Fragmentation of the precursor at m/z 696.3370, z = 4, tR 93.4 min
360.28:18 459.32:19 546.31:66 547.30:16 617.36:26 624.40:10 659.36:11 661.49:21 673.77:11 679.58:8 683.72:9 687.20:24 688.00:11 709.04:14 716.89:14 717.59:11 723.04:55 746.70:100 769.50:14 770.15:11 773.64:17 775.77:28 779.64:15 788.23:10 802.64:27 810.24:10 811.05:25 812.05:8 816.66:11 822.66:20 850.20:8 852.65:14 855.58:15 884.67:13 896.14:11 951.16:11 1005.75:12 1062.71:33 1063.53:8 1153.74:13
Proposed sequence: AFVEGLPEGLQHEC[Propionamide]GEGGQNLSVGQR (very low, 15%) / AFVEGLPEGIQHEC[Propionamide]GEGGQNLSVGQR (very low, 15%)
Mass alone cannot separate the I and L versions.
Measured neutral mass: 2781.319 Da
Matched peaks (best match): 546.31 [y5], 723.04 [y20^3], 1062.71 [b20^2], 617.36 [b6], 811.05 [b15-H2O^2], 822.66 [y23^3], 459.32 [y4], 360.28 [y3], 547.30 [y5 iso1], 779.64 [y22^3], 855.58 [y24^3], 1153.74 [b22-H2O^2], 884.67 [b16^2], 1005.75 [b19^2], 659.36 [y6]

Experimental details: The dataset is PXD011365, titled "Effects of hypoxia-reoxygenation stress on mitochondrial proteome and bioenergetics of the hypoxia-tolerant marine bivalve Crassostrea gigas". In terms of species, the sample is from Magallana gigas. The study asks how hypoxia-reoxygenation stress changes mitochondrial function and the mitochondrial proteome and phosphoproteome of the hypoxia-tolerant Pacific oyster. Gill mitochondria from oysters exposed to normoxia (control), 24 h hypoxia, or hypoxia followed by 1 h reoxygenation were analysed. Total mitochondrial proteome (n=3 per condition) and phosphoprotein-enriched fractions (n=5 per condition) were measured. The sample: material: gill mitochondria; extract: phosphoprotein-enriched mitochondrial proteins. The sample was digested using trypsin. How were the ions fragmented? By CID. The fragment scans are low resolution (about ±0.5 m/z).